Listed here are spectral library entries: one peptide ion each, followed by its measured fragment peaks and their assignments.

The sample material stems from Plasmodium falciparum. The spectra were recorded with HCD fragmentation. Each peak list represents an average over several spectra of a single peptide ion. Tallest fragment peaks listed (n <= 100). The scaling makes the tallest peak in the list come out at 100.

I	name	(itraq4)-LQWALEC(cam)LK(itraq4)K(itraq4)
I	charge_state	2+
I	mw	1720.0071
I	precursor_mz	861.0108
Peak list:
110.0709 / 19
125.0707 / 6
127.0860 / 8
129.0653 / 6
129.1021 / 11
130.0647 / 12
132.0805 / 8
136.0755 / 23
141.1016 / 6
145.1087 / 47 (cleaved tag)
167.0816 / 6
169.0966 / 9
173.5154 / 9
175.1186 / 8
183.1123 / 8
185.0557 / 5
187.1075 / 25
197.1283 / 7
215.1024 / 17
228.1822 / 7
230.1982 / 7 (a1)
235.1071 / 13
246.1934 / 10
258.1927 / 9 (b1)
291.2148 / 100 (y1)
301.1984 / 12
348.2367 / 76
386.2517 / 21 (b2)
402.2472 / 9
404.2985 / 23
424.7765 / 15
477.2791 / 30
481.3177 / 29
528.3428 / 12
537.8606 / 31
544.3365 / 31 (a3)
563.4122 / 54 (y2)
572.3302 / 42 (b3)
576.3483 / 67
593.3699 / 13
616.3501 / 22
643.3679 / 52 (b4)
674.9127 / 10
675.4155 / 11
675.9155 / 52
676.4951 / 25 (y3)
756.4541 / 9 (b5)
836.5246 / 36 (y4)
840.4799 / 18
848.5433 / 41
852.9917 / 13
853.4634 / 17
947.5661 / 9 (y5-H2O)
965.5661 / 20 (y5)
1078.6526 / 14 (y6)
Confidence: 99%

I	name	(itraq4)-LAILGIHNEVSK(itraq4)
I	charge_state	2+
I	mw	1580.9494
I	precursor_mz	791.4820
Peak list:
110.0712 / 20 (Imm-H)
127.0494 / 8
127.0858 / 13
128.0700 / 6
129.0650 / 10
129.1022 / 18
130.0855 / 7
136.0755 / 20
139.0493 / 5
145.1078 / 26 (cleaved tag)
153.0650 / 6
155.1172 / 6
167.0806 / 9
171.0756 / 8
173.0922 / 15
175.1182 / 9
181.0598 / 13
183.1486 / 5
195.0757 / 8
199.0703 / 10
209.0548 / 12
225.0973 / 8
226.0814 / 10
227.1017 / 8
241.0807 / 6
244.0918 / 8
246.1564 / 9
246.1927 / 6
258.1927 / 8 (b1)
260.1233 / 9
291.2147 / 69 (y1)
301.1982 / 9
307.1401 / 6
310.1025 / 5
329.2301 / 25 (b2)
337.1124 / 6
345.1762 / 8
348.2360 / 6
353.1449 / 9
355.1239 / 7
361.1836 / 67
362.2520 / 19
378.2466 / 39 (y2)
388.2677 / 10
402.2480 / 18
404.2994 / 15
405.2561 / 5
414.3189 / 39 (a3)
420.2569 / 7
434.1990 / 8
442.3141 / 42 (b3)
464.2274 / 10
474.2178 / 7
477.3148 / 21 (y3)
481.7481 / 16
488.2208 / 21
492.2230 / 58
529.2440 / 7
530.3018 / 13
531.2900 / 7
551.2579 / 7
555.3967 / 23 (b4)
557.7539 / 8
560.7520 / 15
570.8253 / 8 (y9²⁺)
574.7467 / 10
577.3137 / 20
578.3279 / 17
587.2913 / 10
588.3481 / 6 (y4-H2O)
605.3087 / 75
606.2631 / 5
606.3596 / 19 (y4)
612.4205 / 45 (b5)
627.3706 / 9 (y10²⁺)
643.3886 / 6
645.3302 / 9
650.3206 / 7
662.8840 / 9 (y11²⁺)
664.3422 / 7
674.3293 / 100
692.3411 / 39
697.5121 / 6 (a6)
720.4001 / 27 (y5)
725.5039 / 12 (b6)
736.3947 / 15
750.3618 / 7
763.4090 / 7
769.8827 / 10
787.4150 / 39
805.4308 / 7
828.4651 / 5
833.3925 / 13
847.9669 / 13
857.4590 / 35 (y6)
933.4816 / 11
962.4865 / 15
970.5443 / 6 (y7)
984.5087 / 16
1027.5627 / 17 (y8)
Confidence: 99%

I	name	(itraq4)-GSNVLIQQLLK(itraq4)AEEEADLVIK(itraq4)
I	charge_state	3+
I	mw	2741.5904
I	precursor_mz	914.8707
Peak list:
110.0712 / 13
136.0759 / 55
145.1085 / 31 (cleaved tag)
148.8578 / 16
148.8636 / 16
148.8775 / 15
148.8840 / 11
159.0916 / 12
173.5169 / 13
175.1080 / 21
175.1188 / 11
202.1297 / 10 (b1)
213.0875 / 14
214.1189 / 10
215.1392 / 10
227.1027 / 24
228.1823 / 18
229.1545 / 16
233.1288 / 21
245.1858 / 10
259.1518 / 10
261.1233 / 10
288.1913 / 19
291.2158 / 89 (y1)
301.1994 / 19
340.1870 / 15
348.2374 / 19
360.1564 / 11
370.1990 / 12
373.2198 / 13
378.2271 / 11
403.2064 / 29 (b3)
404.3000 / 49 (y2)
406.2200 / 10
414.2852 / 12
471.2833 / 30
474.2794 / 22 (a4)
484.2663 / 25 (b4-H2O)
502.2752 / 62 (b4)
503.3691 / 13 (y3)
526.3110 / 22
538.2471 / 15
544.3576 / 100
562.3106 / 13
575.3268 / 11
606.3381 / 15
615.3588 / 53 (b5)
616.4532 / 21 (y4)
625.3788 / 11
627.3366 / 18
645.4053 / 23
651.3306 / 14
658.3547 / 13
665.3857 / 11
677.3402 / 30
678.8837 / 61
679.3841 / 63
680.4291 / 10
705.3941 / 18
714.3812 / 30
714.8803 / 31
728.4445 / 28 (b6)
741.9698 / 22 (b11²⁺)
763.4139 / 14
766.9437 / 10 (y11²⁺)
770.9208 / 25
777.4832 / 14 (b12²⁺)
781.4171 / 10
782.4056 / 12
791.9291 / 24
824.4085 / 22
827.4517 / 17
842.5117 / 10
848.4725 / 16
852.4736 / 17
856.5007 / 11 (b7)
888.5082 / 18
905.5002 / 14
906.0107 / 24
908.8699 / 17 (precursor-H2O³⁺)
944.4742 / 13
970.4717 / 10
971.4683 / 20
974.5028 / 10
975.5233 / 14
1060.6018 / 11 (y8)
1064.0837 / 37 (b17²⁺)
1064.6140 / 30
1073.5092 / 10
1084.5566 / 14
1088.5825 / 10
1120.6226 / 11 (b18²⁺)
1121.1715 / 22 (y17²⁺)
1148.6315 / 29
1170.6732 / 12
1189.6320 / 16
1245.5585 / 10
1260.6888 / 11 (y10)
1299.7437 / 14
1356.7551 / 17
Confidence: 99%

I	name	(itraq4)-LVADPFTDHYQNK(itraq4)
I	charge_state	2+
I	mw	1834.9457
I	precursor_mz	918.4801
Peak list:
106.8899 / 2
139.1235 / 2
140.9046 / 2
145.1091 / 30 (cleaved tag)
145.1132 / 13
148.7572 / 3
166.5133 / 2
175.2838 / 2
201.8509 / 2
217.1336 / 3
221.3983 / 2
230.1948 / 3
230.1994 / 4 (a1)
258.1935 / 16 (b1)
267.6804 / 2
291.2136 / 5 (y1)
301.2033 / 2
306.5616 / 2
320.8943 / 2
323.1717 / 3
323.5286 / 2
324.1582 / 2
329.2659 / 4 (a2)
345.2242 / 3
353.7162 / 2
357.2598 / 11 (b2)
357.2671 / 5
373.7125 / 2
388.2303 / 2 (y2-NH3)
400.3053 / 5 (a3)
405.2569 / 8 (y2)
426.2870 / 3
428.2976 / 20 (b3)
440.2298 / 2
444.1041 / 2
444.5684 / 6
453.2868 / 4
457.2156 / 3
461.2035 / 4 (int DPFT)
506.2340 / 2
516.2875 / 6 (y3-NH3)
525.2589 / 3 (y7²⁺)
533.3149 / 13 (y3)
543.3251 / 100 (b4)
556.7963 / 3
558.1392 / 2
559.3229 / 4
562.3010 / 9
597.8220 / 7
598.2616 / 6 (int PFTDH)
645.8505 / 2
647.3207 / 12 (y9²⁺)
647.3744 / 2
669.6901 / 2
677.4541 / 2
695.8806 / 7
696.3796 / 22 (y4)
722.8343 / 5
723.6425 / 3
745.9053 / 13
761.3250 / 10 (int PFTDHY)
780.3217 / 2
784.3235 / 2
833.4388 / 40 (y5)
857.4951 / 2
889.3820 / 8
905.5689 / 3
909.9769 / 5
948.4641 / 6 (y6)
1003.4241 / 4
1003.5212 / 13 (b8)
1021.4354 / 3
1047.6058 / 2
1049.5145 / 12 (y7)
1117.6476 / 6
1149.5409 / 2
1163.6149 / 2
1167.6335 / 3
1168.6398 / 9
1196.5867 / 6 (y8)
1275.6237 / 9 (y9-H2O)
1276.6075 / 9 (y9-NH3)
1292.6267 / 2
1293.6335 / 81 (y9)
1393.7478 / 5
1408.6604 / 10 (y10)
1421.5320 / 2
1479.0468 / 2
1479.7013 / 6 (y11)
1490.8109 / 5
1547.3501 / 2
1550.5282 / 2
1578.7715 / 5 (y12)
1579.7708 / 5 (y12 isotope)
1591.2964 / 2
1670.3364 / 2
1688.4535 / 2
1691.8459 / 4
1698.8641 / 2
1810.4829 / 2
Confidence: 99%

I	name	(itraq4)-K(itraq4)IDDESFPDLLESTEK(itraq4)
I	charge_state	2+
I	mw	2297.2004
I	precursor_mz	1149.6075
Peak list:
129.1019 / 4
138.5494 / 3
141.1019 / 4
143.9344 / 4
145.1086 / 9 (cleaved tag)
151.4768 / 4
152.9801 / 3
169.0966 / 4
173.5268 / 5
174.1484 / 3
174.2717 / 4
183.1485 / 7
184.9814 / 3
197.0918 / 17
213.0866 / 10 (int PD)
215.2095 / 4
228.2868 / 4
230.1454 / 4
231.8995 / 4
246.1931 / 5
272.1629 / 4
280.1647 / 4
282.1806 / 4
291.2145 / 71 (y1)
310.1748 / 8
315.1123 / 4
360.1107 / 3
362.4570 / 4
388.2684 / 5
389.3115 / 6 (a1)
402.2479 / 28 (y2-H2O)
404.8983 / 4
405.2568 / 4
417.3064 / 20 (b1)
420.2584 / 19 (y2)
424.2311 / 5
424.2746 / 6
424.3063 / 5
424.3331 / 4
449.2864 / 5
479.7592 / 4
494.9893 / 4
502.3958 / 12 (a2)
521.3043 / 46 (y3)
523.2175 / 4
530.3905 / 18 (b2)
548.4195 / 5
549.3541 / 4
553.7917 / 4
562.2986 / 5
568.2919 / 4 (int PDLLE)
572.3145 / 5
590.3280 / 9 (y4-H2O)
608.3369 / 92 (y4)
640.3293 / 4
643.4151 / 5
644.4180 / 8
645.4176 / 100 (b3)
668.3375 / 15 (b9²⁺)
719.3698 / 5 (y5-H2O)
724.8715 / 4
736.4011 / 4
737.3797 / 30 (y5)
755.2769 / 4
759.3293 / 4
760.4429 / 89 (b4)
760.5629 / 4
767.7964 / 5
850.4644 / 14 (y6)
889.4870 / 25 (b5)
958.5029 / 9 (b6-H2O)
963.5459 / 22 (y7)
965.5649 / 5
976.5206 / 16 (b6)
1004.2828 / 4
1009.5810 / 4
1019.7761 / 4
1123.5798 / 8 (b7)
1131.6901 / 4
1175.6184 / 5 (y9)
1176.6167 / 5 (y9 isotope)
1180.3929 / 4
1212.1802 / 4
1220.3878 / 4
1260.1467 / 5
1304.7063 / 4
1361.8474 / 4
1418.0527 / 4
1456.1215 / 4
1485.4822 / 4
1496.5729 / 4
1506.7087 / 4
1679.1685 / 4
1749.3455 / 4
1785.0846 / 4
1789.2438 / 4
1827.4751 / 4
1853.3311 / 4
1928.4197 / 4
1988.1837 / 4
Confidence: 99%